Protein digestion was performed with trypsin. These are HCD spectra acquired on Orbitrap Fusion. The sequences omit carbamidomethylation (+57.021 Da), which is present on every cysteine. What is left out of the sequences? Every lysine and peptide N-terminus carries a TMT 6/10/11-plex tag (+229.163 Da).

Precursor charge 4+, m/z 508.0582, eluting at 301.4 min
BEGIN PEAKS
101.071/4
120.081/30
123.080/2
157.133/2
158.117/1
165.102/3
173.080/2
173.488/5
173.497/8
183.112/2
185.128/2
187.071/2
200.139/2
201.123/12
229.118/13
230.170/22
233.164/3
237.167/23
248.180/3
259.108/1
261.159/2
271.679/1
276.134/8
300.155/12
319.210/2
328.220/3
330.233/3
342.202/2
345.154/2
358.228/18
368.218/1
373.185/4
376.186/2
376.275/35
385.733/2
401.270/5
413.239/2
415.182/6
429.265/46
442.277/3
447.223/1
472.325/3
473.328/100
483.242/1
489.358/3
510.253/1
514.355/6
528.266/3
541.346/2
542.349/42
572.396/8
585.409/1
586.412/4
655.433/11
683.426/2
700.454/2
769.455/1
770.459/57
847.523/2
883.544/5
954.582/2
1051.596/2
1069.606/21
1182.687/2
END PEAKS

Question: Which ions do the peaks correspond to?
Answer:
ion	m/z
y1 +K	376.275
y2 +P	473.328
y2++	237.167
y3 +V	572.396
y4 +Q	700.454
y5 +F	847.523
b1 +Q	358.228
b2 +A	429.265
b3 +L	542.349
b4 +L	655.433
b5 +D	770.459
b6 +L	883.544
b7 +A	954.582
b8 +D	1069.606
b9 +L	1182.687
y4-NH3	683.426
b8-H2O	1051.596
a1	330.233
a2	401.270
a3	514.355
int. AL-CO	157.133
int. AL	185.128
int. AD	187.071
int. LD-CO	201.123
int. LD	229.118
int. LF-CO	233.164
int. LF	261.159
int. FQ	276.134
int. DLA	300.155
int. LLD	342.202
int. DLF	376.186
int. ALLD	413.239
int. DLAD	415.182
int. ADLF	447.223
immonium Q	101.071
immonium F	120.081
intact tag	230.170

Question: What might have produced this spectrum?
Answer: {"QALLDLADLFQVPK": "99%"}

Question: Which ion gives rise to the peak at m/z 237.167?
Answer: The ion y2++ accounts for m/z 237.167: the last 2 residues (PK), charge 2+.

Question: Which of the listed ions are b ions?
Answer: b1, b2, b3, b4, b5, b6, b7, b8 and b9.

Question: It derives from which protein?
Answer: Carnitine O-palmitoyltransferase 1, muscle isoform (CPT1B, Q8HY46), residues 756 to 769; it is shared, with other genes numbering 2.